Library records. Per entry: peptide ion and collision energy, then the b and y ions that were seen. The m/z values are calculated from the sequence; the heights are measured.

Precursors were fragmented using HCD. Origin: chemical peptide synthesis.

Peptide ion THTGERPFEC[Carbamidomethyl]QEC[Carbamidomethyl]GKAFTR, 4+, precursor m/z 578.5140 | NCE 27
(175.119,2) "y(1)"; (239.114,26) "b(2)"; (276.167,1) "y(2)"
(311.687,1) "y(5) 2+"; (340.162,3) "b(3)"; (340.198,1) "y(6) 2+"
(341.667,1) "b(6) 2+"; (366.178,1) "y(9) 3+"; (420.213,5) "y(7) 2+"
(423.235,2) "y(3)"; (494.272,8) "y(4)"; (528.249,1) "b(9) 2+"
(543.910,1) "y(13) 3+"; (595.943,1) "y(14) 3+"; (608.264,2) "b(10) 2+"
(628.779,2) "y(10) 2+"; (657.965,22) "y(16) 3+"; (672.294,2) "b(11) 2+"
(679.389,3) "y(6)"; (691.647,100) "y(17) 3+"; (693.300,1) "y(11) 2+"
(736.815,3) "b(12) 2+"; (766.835,1) "y(12) 2+"; (815.361,2) "y(13) 2+"
(816.830,1) "b(13) 2+"; (839.419,2) "y(7)"; (845.341,1) "b(14) 2+"
(968.462,1) "y(8)"; (1105.497,1) "y(18) 2+"

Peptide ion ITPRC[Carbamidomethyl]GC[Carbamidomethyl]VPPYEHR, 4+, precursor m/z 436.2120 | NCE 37
(175.119,32) "y(1)"; (215.139,19) "b(2)"; (312.178,36) "y(2)"
(351.172,32) "y(5) 2+"; (399.698,29) "y(6) 2+"; (441.220,14) "y(3)"
(604.284,24) "y(4)"; (701.337,100) "y(5)"; (798.389,64) "y(6)"

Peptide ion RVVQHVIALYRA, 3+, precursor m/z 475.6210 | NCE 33
(242.156,2) "b(4) 2+"; (246.156,3) "y(2)"; (310.685,89) "b(5) 2+"
(355.245,8) "b(3)"; (360.219,30) "b(6) 2+"; (409.219,5) "y(3)"
(416.761,5) "b(7) 2+"; (452.280,17) "b(8) 2+"; (471.780,2) "y(8) 2+"
(483.304,88) "b(4)"; (522.303,21) "y(4)"; (593.341,56) "y(5)"
(620.363,60) "b(5)"; (706.425,100) "y(6)"; (719.431,4) "b(6)"
(805.493,19) "y(7)"; (942.552,2) "y(8)"

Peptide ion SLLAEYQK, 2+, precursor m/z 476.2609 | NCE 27
(147.113,8) "y(1)"; (201.123,53) "b(2)"; (275.171,6) "y(2)"
(314.207,9) "b(3)"; (319.661,1) "y(5) 2+"; (376.203,11) "y(6) 2+"
(385.245,1) "b(4)"; (432.745,1) "y(7) 2+"; (438.235,12) "y(3)"
(514.287,1) "b(5)"; (567.277,17) "y(4)"; (638.314,61) "y(5)"
(677.350,1) "b(6)"; (751.398,100) "y(6)"; (864.483,1) "y(7)"

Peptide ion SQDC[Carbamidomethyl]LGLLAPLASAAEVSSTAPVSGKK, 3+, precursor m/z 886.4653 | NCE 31
(147.113,13) "y(1)"; (216.098,67) "b(2)"; (331.125,14) "b(3)"
(419.261,8) "y(4)"; (481.269,4) "y(10) 2+"; (491.155,8) "b(4)"
(604.240,4) "b(5)"; (615.382,29) "y(6)"; (686.420,6) "y(7)"
(745.396,10) "y(16) 2+"; (787.467,8) "y(8)"; (850.465,51) "y(18) 2+"
(874.499,14) "y(9)"; (885.983,100) "y(19) 2+"; (887.429,21) "b(8)"
(942.525,22) "y(20) 2+"; (958.466,8) "b(9)"; (961.531,39) "y(10)"
(1027.578,19) "y(22) 2+"; (1060.600,16) "y(11)"; (1189.642,11) "y(12)"
(1260.679,21) "y(13)"; (1331.717,10) "y(14)"; (1418.749,16) "y(15)"
(1489.786,6) "y(16)"; (1699.922,10) "y(18)"

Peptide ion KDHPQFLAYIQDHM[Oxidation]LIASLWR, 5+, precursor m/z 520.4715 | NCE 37
(175.119,40) "y(1)"; (361.198,73) "y(2)"; (377.188,20) "b(6) 2+"
(381.188,19) "b(3)"; (433.730,26) "b(7) 2+"; (469.248,33) "b(8) 2+"
(474.282,20) "y(3)"; (550.780,30) "b(9) 2+"; (561.314,75) "y(4)"
(580.944,11) "b(14) 3+"; (632.352,100) "y(5)"; (753.368,13) "b(6)"
(937.489,35) "b(8)"

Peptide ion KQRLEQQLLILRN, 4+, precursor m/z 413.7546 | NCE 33
(133.061,11) "y(1)"; (201.627,1) "y(3) 2+"; (258.169,2) "y(4) 2+"
(263.677,1) "b(4) 2+"; (289.162,9) "y(2)"; (328.198,4) "b(5) 2+"
(392.227,23) "b(6) 2+"; (402.246,67) "y(3)"; (413.262,2) "b(3)"
(456.257,66) "b(7) 2+"; (499.311,16) "y(8) 2+"; (512.799,30) "b(8) 2+"
(515.330,100) "y(4)"; (526.346,1) "b(4)"; (569.341,4) "b(9) 2+"
(628.414,25) "y(5)"; (741.498,1) "y(6)"; (783.447,6) "b(6)"
(911.506,4) "b(7)"; (1024.590,1) "b(8)"

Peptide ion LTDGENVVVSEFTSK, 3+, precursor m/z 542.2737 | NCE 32
(147.113,15) "y(1)"; (215.139,29) "b(2)"; (234.145,7) "y(2)"
(335.193,5) "y(3)"; (482.261,7) "y(4)"; (516.230,18) "b(5)"
(630.273,79) "b(6)"; (698.336,38) "y(6)"; (729.341,100) "b(7)"
(797.404,43) "y(7)"; (828.410,13) "b(8)"; (896.472,16) "y(8)"

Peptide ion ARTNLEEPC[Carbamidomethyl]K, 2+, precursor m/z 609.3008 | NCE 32
(147.113,14) "y(1)"; (228.146,3) "b(2)"; (307.143,14) "y(2)"
(329.193,3) "b(3)"; (343.185,1) "b(6) 2+"; (404.196,65) "y(3)"
(407.706,4) "b(7) 2+"; (443.236,3) "b(4)"; (456.233,1) "b(8) 2+"
(533.239,7) "y(4)"; (536.248,1) "b(9) 2+"; (556.320,8) "b(5)"
(662.281,3) "y(5)"; (685.363,32) "b(6)"; (775.365,1) "y(6)"
(814.405,100) "b(7)"; (911.458,4) "b(8)"; (990.456,3) "y(8)"
(1071.489,13) "b(9)"

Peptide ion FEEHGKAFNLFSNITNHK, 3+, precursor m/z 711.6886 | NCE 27
(147.113,12) "y(1)"; (277.118,25) "b(2)"; (284.172,11) "y(2)"
(398.215,10) "y(3)"; (499.262,24) "y(4)"; (537.291,8) "y(9) 2+"
(543.220,8) "b(4)"; (587.288,52) "b(10) 2+"; (612.346,9) "y(5)"
(660.822,27) "b(11) 2+"; (726.389,30) "y(6)"; (795.923,20) "y(14) 2+"
(813.421,100) "y(7)"; (817.902,19) "b(14) 2+"; (864.452,20) "y(15) 2+"
(928.974,16) "y(16) 2+"; (946.442,23) "b(8)"; (960.490,91) "y(8)"
(1060.485,10) "b(9)"; (1073.574,21) "y(9)"